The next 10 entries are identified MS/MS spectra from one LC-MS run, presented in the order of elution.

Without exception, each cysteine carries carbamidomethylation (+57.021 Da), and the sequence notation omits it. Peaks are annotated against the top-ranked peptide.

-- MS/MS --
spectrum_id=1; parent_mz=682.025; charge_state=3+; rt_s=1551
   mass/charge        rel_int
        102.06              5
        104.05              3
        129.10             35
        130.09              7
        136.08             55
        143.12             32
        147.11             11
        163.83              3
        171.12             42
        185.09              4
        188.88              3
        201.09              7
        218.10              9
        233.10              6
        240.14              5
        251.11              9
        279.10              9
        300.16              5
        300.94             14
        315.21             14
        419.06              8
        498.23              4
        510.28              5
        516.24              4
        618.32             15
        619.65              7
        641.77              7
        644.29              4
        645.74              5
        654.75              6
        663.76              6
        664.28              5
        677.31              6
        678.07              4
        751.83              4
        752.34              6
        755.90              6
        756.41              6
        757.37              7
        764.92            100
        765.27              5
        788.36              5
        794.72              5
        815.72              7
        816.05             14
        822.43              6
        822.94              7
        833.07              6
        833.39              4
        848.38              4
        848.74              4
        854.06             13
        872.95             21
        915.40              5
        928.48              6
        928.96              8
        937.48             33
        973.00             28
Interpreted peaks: 764.92: y16^2+, 171.12: b2, 129.10: y1-H2O, 937.48: y19^2+, 143.12: a2, 973.00: y20^2+, 872.95: y18^2+, 315.21: y3, 147.11: y1, 928.96: y19-NH3^2+, 130.09: y1-NH3, 201.09: int. AE, 756.41: y16-NH3^2+, 822.43: y17^2+, 928.48: y19-H2O^2+, 755.90: y16-H2O^2+, 300.16: b3, 102.06: imm E, 516.24: b5, 498.23: b5-H2O
Top candidate: VAETDPGIRGDTSSGGTKPAK, fairly confident, 90%
Chemical formula: C84H142N26O33 | Order not fixed by the main ion series: P6-K18, P19-A20

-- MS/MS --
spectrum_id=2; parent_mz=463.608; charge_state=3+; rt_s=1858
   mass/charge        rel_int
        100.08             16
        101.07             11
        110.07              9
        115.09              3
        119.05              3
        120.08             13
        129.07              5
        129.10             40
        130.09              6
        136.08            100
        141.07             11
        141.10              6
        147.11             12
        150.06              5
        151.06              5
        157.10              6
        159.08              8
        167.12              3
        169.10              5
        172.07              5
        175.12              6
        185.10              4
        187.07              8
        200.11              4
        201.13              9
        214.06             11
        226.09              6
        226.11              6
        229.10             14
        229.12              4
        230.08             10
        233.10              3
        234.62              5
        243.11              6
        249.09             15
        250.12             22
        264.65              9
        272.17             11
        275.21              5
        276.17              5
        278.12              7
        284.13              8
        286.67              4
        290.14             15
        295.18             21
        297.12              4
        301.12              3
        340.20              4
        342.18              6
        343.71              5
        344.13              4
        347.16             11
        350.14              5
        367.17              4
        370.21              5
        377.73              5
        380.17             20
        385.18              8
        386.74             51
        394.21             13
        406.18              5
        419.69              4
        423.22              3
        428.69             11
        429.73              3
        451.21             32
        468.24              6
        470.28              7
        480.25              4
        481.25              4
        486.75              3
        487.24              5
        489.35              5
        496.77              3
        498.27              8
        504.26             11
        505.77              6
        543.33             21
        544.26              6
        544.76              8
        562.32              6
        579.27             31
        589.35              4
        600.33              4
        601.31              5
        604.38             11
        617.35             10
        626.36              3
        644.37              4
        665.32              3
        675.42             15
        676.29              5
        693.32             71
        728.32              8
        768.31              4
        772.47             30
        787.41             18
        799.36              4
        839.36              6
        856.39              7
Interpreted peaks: 386.74: y7^2+, 129.10: y1-H2O, 772.47: y7, 675.42: y6, 120.08: imm F, 147.11: y1, 504.26: b5, 604.38: y5, 617.35: b6, 130.09: y1-NH3, 489.35: y4, 377.73: y7-H2O^2+, 275.21: y2, 276.17: b2, 589.35: a6
Top candidate: FKNGGIPADTLKK, confident, 99%
Chemical formula: C63H105N17O18 | Order not fixed by the main ion series: F1-K2, N3-G5, T10-L11

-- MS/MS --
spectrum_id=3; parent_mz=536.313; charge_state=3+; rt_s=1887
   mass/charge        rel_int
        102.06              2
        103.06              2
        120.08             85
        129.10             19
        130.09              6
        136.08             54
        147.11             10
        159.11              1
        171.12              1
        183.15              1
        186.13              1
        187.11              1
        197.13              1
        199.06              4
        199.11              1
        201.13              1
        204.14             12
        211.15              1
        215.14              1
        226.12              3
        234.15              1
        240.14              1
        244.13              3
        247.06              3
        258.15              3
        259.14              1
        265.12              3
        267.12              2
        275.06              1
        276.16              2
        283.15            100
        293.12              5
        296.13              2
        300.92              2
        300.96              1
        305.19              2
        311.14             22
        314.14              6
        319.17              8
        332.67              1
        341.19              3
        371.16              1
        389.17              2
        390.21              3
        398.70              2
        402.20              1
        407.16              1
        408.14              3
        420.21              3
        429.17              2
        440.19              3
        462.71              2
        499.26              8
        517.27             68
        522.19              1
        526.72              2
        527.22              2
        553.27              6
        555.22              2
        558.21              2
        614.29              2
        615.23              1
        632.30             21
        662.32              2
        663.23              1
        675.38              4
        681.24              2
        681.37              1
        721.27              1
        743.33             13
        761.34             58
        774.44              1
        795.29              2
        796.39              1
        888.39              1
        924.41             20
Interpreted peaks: 129.10: b2^2+, 147.11: y1, 130.09: y1-NH3, 675.38: y6, 102.06: imm E, 305.19: y3, 774.44: y7, 234.15: y2, 201.13: y4-NH3^2+
Top candidate: KKLSTTSSVEQLASK, fairly confident, 90%
Chemical formula: C68H123N19O25 | Order not fixed by the main ion series: L3-S8, E10-L12
Apparently also in the isolation window: FYEDPTDGK, 2+, precursor 536.25. Ions: 204.14: y2, 311.14: b2, 319.17: y3, 420.21: y4, 440.19: b3, 517.27: y5, 555.22: b4, 632.30: y6, 761.34: y7, 924.41: y8

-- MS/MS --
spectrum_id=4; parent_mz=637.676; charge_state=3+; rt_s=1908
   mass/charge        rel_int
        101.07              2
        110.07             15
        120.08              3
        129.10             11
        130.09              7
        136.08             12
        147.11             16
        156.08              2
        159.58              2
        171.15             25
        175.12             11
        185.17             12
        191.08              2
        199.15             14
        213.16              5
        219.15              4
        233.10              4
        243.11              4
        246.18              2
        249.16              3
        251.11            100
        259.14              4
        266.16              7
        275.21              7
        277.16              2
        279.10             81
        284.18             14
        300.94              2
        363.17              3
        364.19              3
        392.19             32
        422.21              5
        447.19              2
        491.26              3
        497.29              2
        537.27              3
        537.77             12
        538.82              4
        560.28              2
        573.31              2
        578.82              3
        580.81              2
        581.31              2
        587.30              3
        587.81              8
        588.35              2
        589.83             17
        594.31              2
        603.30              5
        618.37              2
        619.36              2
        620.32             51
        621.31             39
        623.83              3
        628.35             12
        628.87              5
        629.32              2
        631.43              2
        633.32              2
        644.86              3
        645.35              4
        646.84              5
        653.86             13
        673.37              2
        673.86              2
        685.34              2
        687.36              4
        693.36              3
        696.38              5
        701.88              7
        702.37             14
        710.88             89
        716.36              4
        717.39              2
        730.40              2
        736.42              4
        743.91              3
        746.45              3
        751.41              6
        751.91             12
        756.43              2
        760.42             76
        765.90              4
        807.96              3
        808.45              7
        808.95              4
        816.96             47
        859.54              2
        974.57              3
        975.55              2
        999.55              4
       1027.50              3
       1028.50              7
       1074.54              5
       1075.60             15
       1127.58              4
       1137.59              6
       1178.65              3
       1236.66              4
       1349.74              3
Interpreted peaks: 251.11: a2, 710.88: y12^2+, 279.10: b2, 760.42: y13^2+, 816.96: y14^2+, 392.19: b3, 589.83: y10^2+, 147.11: y1, 110.07: imm H, 284.18: y2, 702.37: y12-NH3^2+, 653.86: y11^2+, 751.91: y13-NH3^2+, 136.08: imm Y, 185.17: int. LV-CO, 129.10: y1-H2O, 701.88: y12-H2O^2+, 808.45: y14-NH3^2+, 266.16: y2-H2O, 130.09: y1-NH3, 751.41: y13-H2O^2+, 213.16: int. LV, 736.42: y6, 645.35: y11-NH3^2+, 243.11: int. NQ, 807.96: y14-H2O^2+, 491.26: b4, 644.86: y11-H2O^2+, 364.19: a3, 1178.65: y10, 249.16: int. YL-CO, 101.07: imm Q, 581.31: y10-NH3^2+, 497.29: y8^2+, 975.55: y8-H2O, 277.16: int. YL, 685.34: b12-NH3^2+
Top candidate: DYLVNQGQTRPNQLHK, confident, 99%
Chemical formula: C82H131N27O26 | Order not fixed by the main ion series: D1-Y2, G7-Q8, T9-R10, P11-L14

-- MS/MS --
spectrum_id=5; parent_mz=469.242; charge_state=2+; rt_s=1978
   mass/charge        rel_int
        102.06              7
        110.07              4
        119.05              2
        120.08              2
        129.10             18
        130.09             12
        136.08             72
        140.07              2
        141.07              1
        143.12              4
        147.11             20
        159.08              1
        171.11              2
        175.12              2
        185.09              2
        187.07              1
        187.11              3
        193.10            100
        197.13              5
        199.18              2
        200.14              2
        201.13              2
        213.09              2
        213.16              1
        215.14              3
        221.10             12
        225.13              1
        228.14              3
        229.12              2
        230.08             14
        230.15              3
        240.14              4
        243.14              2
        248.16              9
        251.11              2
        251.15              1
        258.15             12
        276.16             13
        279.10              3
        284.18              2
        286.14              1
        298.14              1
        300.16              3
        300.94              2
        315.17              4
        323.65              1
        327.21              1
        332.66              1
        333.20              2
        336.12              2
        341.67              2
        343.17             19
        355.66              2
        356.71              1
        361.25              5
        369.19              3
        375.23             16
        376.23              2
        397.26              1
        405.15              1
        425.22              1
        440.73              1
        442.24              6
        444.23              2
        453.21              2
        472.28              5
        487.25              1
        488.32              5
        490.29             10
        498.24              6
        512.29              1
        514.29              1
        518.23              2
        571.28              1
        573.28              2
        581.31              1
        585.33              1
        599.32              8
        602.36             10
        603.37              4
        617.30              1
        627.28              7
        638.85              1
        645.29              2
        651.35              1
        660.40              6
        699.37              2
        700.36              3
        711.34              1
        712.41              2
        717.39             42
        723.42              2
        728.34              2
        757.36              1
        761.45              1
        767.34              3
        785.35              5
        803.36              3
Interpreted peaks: 193.10: a2, 136.08: imm Y, 717.39: y6, 147.11: y1, 343.17: int. DNI, 129.10: y1-H2O, 375.23: y3, 230.08: int. DN, 276.16: y2, 258.15: y2-H2O, 221.10: b2, 130.09: y1-NH3, 602.36: y5, 102.06: imm E, 442.24: int. DNIV, 488.32: y4, 700.36: y6-NH3, 228.14: int. NI, 279.10: int. YD, 200.14: int. NI-CO, 336.12: b3, 201.13: int. VE-CO, 645.29: b6-NH3, 229.12: int. VE, 699.37: y6-H2O, 251.11: int. YD-CO, 327.21: int. NIV, 440.73: y7^2+, 585.33: y5-NH3, 213.16: int. IV
Top candidate: GYDNIVEK, confident, 99%
Chemical formula: C41H64N10O15 | Order not fixed by the main ion series: none

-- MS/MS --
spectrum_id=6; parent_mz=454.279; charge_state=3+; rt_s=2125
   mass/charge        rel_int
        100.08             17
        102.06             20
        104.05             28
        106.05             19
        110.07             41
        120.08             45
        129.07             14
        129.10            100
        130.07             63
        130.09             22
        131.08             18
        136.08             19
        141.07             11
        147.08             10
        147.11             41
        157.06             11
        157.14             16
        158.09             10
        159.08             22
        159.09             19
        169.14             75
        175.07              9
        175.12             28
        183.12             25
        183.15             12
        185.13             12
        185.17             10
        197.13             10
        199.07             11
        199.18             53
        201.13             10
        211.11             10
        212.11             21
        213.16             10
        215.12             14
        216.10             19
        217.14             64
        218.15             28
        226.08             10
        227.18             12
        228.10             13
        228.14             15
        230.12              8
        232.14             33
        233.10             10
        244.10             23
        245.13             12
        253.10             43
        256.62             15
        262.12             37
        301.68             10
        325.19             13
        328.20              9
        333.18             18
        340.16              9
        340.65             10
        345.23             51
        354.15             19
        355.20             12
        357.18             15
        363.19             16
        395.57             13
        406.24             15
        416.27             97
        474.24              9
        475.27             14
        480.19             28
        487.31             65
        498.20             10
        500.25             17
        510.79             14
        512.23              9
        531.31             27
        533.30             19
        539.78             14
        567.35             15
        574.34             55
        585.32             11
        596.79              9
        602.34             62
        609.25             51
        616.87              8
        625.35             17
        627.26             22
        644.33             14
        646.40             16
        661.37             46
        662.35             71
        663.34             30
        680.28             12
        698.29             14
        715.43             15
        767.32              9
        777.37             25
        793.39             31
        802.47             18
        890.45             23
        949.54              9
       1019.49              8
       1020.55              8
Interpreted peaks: 129.10: y1-H2O, 602.34: y5, 120.08: imm F, 147.11: y1, 531.31: y4, 130.09: y1-NH3, 802.47: y7, 646.40: b6, 715.43: y6, 510.79: y9^2+, 475.27: y8^2+, 585.32: y5-NH3, 301.68: y5^2+, 949.54: y8, 616.87: y11^2+
Top candidate: KVLAFSIANNRK, fairly confident, 90%
Chemical formula: C61H105N19O16 | Order not fixed by the main ion series: V2-L3, N9-R11
Apparently also in the isolation window: ILNELNYHSEK, 3+, precursor 453.91. Ions: 227.18: b2, 363.19: y3, 500.25: y4, 777.37: y6, 890.45: y7, 1019.49: y8

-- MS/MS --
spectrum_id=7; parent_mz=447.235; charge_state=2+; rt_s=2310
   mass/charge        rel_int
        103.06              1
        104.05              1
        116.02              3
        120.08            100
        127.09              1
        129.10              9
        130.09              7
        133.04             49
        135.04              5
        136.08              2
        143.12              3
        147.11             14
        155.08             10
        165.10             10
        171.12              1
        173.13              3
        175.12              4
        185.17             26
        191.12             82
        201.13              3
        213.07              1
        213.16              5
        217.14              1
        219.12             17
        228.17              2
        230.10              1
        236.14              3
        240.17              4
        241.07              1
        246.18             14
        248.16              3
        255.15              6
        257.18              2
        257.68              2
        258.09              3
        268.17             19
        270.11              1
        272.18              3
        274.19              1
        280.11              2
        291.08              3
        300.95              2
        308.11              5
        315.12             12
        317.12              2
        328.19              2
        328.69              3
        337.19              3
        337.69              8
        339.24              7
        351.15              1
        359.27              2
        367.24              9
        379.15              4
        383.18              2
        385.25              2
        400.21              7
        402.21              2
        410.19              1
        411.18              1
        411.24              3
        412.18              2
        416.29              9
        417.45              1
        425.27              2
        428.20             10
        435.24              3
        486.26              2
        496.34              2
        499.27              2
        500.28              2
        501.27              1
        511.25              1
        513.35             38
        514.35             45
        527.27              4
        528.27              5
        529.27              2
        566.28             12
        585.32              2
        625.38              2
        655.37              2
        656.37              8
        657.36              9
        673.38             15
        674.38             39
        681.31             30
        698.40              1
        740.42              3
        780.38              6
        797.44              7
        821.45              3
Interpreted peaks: 681.31: y5, 185.17: a2, 566.28: y4, 255.15: y2-NH3, 780.38: y6, 213.16: b2, 175.12: y1, 435.24: y3, 272.18: y2, 328.19: b3, 136.08: imm Y, 104.05: imm M
Top candidate: LVDMYPR, fairly confident, 90%
Chemical formula: C40H64N10O11S | Order not fixed by the main ion series: none

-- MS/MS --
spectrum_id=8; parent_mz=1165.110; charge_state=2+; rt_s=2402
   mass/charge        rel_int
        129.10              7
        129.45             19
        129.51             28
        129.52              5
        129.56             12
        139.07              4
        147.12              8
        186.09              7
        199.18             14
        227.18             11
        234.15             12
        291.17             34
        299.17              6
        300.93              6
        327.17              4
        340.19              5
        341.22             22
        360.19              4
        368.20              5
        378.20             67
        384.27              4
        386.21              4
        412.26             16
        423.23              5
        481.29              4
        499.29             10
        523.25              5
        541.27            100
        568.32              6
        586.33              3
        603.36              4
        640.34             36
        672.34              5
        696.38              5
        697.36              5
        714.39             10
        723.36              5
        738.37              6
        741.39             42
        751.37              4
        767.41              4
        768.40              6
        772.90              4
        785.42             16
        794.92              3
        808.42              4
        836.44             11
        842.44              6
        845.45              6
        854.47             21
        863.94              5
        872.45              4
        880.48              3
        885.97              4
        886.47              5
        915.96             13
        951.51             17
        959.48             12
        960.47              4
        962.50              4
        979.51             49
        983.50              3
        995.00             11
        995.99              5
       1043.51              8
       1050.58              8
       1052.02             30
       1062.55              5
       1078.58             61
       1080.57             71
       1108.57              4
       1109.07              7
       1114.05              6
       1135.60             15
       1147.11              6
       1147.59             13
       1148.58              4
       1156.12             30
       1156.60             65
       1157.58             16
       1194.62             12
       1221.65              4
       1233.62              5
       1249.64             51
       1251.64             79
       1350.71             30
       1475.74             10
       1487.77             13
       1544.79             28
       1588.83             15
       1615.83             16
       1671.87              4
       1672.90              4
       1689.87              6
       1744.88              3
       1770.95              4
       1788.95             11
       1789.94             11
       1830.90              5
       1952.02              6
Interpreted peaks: 541.27: y5, 1251.64: y12, 1080.57: y10, 378.20: y4, 1156.60: precursor-NH3^2+, 1078.58: b11, 1249.64: b13, 979.51: b10, 741.39: y7, 640.34: y6, 291.17: y3, 1350.71: y13, 1052.02: y21^2+, 1544.79: y15, 341.22: b3, 854.47: y8, 951.51: a10, 785.42: b8, 1615.83: y16, 412.26: b4, 1588.83: b16, 1135.60: b12, 199.18: a2, 915.96: y18^2+, 1487.77: y14, 234.15: y2, 1194.62: y11, 959.48: y19^2+, 995.00: y20^2+, 1788.95: b18, 227.18: b2, 836.44: b17-H2O^2+, 714.39: b7, 1475.74: b15, 499.29: b5, 1043.51: y21-NH3^2+, 147.12: y1, 1050.58: a11, 1109.07: y22^2+ isotope, 129.10: y1-H2O, 186.09: int. NA, 842.44: b9, 568.32: b6-H2O, 1689.87: b17, 845.45: b17^2+, 299.17: int. INA, 1952.02: b19, 768.40: b8-NH3, 738.37: b15^2+, 863.94: y17-NH3^2+, 886.47: b18-H2O^2+ isotope, 696.38: b7-H2O, 697.36: b7-NH3, 340.19: int. PEL, 368.20: int. VGNP, 1233.62: y12-H2O, 1062.55: y10-H2O, 772.90: y15^2+, 481.29: b5-H2O, 386.21: int. INAS, 1671.87: b17-H2O, 1108.57: y22^2+, 808.42: y16^2+, 360.19: y4-H2O, 872.45: y17^2+, 1770.95: b18-H2O, 384.27: a4, 885.97: b18-H2O^2+, 1221.65: a13, 586.33: b6, 794.92: b16^2+
Top candidate: IINASSQAGHVGNPELTVYSGSK, confident, 99%
Chemical formula: C100H161N29O35 | Order not fixed by the main ion series: P14-E15

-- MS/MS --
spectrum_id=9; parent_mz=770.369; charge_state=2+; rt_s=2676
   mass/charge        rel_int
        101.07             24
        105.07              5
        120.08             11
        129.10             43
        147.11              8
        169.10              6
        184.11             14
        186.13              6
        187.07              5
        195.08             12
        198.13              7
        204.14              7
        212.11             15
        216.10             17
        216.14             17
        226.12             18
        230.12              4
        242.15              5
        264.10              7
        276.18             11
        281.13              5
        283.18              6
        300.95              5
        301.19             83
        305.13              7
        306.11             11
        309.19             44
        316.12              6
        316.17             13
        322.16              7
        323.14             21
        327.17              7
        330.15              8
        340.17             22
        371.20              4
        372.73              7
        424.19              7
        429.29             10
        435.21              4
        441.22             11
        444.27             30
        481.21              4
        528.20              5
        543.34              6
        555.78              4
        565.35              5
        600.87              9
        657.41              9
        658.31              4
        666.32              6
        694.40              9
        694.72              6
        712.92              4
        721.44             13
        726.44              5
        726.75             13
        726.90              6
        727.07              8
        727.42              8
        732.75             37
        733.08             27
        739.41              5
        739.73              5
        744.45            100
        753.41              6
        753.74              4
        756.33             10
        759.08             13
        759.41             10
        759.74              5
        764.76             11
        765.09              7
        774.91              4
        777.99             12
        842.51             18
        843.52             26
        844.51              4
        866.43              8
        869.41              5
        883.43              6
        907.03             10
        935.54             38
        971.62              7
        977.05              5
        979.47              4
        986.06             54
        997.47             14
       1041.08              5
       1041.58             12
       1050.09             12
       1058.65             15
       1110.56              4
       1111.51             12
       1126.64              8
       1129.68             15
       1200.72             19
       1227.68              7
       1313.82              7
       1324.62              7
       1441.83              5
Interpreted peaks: 129.10: y1-H2O, 101.07: imm Q, 216.10: b2, 997.47: y8, 1111.51: y9, 120.08: imm F, 866.43: y7, 330.15: b3, 147.11: y1, 1324.62: y11, 666.32: y5, 979.47: y8-H2O
Top candidate: SQNVNMSIFNEEK, fairly confident, 90%
Chemical formula: C64H102N18O24S | Order not fixed by the main ion series: S1-Q2, S7-I8, F9-E12

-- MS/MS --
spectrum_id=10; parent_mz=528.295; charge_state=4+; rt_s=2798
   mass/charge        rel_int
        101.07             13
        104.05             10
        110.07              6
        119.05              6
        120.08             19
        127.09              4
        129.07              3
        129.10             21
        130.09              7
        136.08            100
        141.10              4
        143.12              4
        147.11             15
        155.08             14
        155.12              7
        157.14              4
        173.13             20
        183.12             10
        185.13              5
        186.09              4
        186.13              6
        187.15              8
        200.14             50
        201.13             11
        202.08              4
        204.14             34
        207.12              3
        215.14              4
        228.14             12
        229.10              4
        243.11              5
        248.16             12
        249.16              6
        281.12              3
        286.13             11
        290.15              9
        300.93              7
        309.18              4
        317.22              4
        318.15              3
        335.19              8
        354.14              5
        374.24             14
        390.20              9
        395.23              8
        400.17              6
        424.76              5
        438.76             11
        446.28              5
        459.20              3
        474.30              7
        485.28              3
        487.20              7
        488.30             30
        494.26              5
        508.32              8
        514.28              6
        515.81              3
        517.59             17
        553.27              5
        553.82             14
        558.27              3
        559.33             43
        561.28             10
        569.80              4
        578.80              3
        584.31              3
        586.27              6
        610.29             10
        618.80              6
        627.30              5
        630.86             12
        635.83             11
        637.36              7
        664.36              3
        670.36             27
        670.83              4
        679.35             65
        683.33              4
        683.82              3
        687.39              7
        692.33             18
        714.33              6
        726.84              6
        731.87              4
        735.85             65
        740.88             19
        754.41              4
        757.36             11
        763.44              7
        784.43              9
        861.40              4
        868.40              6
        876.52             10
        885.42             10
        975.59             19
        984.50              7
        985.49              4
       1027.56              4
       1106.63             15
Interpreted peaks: 136.08: imm Y, 559.33: y6, 204.14: y2, 488.30: b8^2+, 670.36: y7-NH3, 129.10: y1-H2O, 975.59: b8, 147.11: y1, 1106.63: b9, 374.24: y4, 553.82: b9^2+, 101.07: imm Q, 630.86: b11^2+, 228.14: int. GLG, 438.76: b7^2+, 286.13: int. MPG, 104.05: imm M, 876.52: b7, 763.44: b6, 130.09: y1-NH3, 687.39: y7, 249.16: a2, 186.13: y2-H2O, 110.07: imm H, 494.26: y10-NH3^2+, 243.11: int. GQG, 317.22: y3, 664.36: b5, 485.28: y5-NH3, 318.15: int. PGY
Top candidate: LYLHHVLVMPGYQGQGLGK, confident, 99%
Chemical formula: C98H152N26O24S | Order not fixed by the main ion series: L1-H5, P10-G11, G14-Q15
Apparently also in the isolation window: ISFDHVQFGYGEGK, 3+, precursor 528.60. Ions: 201.13: b2, 390.20: y4, 553.27: y5, 610.29: y6, 757.36: y7, 885.42: y8, 984.50: y9

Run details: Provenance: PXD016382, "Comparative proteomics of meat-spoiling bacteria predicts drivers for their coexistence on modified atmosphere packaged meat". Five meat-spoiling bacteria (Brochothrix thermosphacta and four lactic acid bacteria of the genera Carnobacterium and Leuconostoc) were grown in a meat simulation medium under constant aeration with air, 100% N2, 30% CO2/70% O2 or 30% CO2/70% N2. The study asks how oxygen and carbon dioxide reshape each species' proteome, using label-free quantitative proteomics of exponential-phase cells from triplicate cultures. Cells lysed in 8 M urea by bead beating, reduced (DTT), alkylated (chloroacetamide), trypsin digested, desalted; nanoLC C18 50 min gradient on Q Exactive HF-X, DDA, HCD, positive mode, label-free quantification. The protease here was trypsin. For these measurements the instrument was Q Exactive HF-X and fragmentation was done by HCD.